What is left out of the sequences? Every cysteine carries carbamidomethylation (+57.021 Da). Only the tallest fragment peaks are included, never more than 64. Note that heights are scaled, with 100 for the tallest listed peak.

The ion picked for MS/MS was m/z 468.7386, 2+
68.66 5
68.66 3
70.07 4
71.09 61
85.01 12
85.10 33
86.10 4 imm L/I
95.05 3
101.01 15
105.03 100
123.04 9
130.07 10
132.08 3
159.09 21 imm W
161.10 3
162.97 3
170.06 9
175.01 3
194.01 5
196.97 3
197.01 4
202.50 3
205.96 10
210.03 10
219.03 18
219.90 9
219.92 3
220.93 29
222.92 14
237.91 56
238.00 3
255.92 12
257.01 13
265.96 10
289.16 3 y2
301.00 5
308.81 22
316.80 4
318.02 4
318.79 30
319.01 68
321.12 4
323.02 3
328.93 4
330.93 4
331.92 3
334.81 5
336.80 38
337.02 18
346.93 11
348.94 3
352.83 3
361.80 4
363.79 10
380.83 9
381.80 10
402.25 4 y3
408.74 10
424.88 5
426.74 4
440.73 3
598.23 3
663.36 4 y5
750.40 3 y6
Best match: WSNFLRN, 90%
Modifications: none
Chemical formula: C43H61N13O11
Calculated monoisotopic mass: 935.4613 Da
Precursor error: +1.4 ppm
Intensity explained: 5%
Bonds covered: 4 of 6
Measured neutral mass: 935.463 Da
Order not shown by the fragments: N3-F4, R6-N7

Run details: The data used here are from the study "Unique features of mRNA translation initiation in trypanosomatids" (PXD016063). Organisms in this study: Leishmania tarentolae and Trypanosoma cruzi strain CL Brener. The protein sample was treated with trypsin for digestion. Measurements were performed with Q Exactive as the instrument.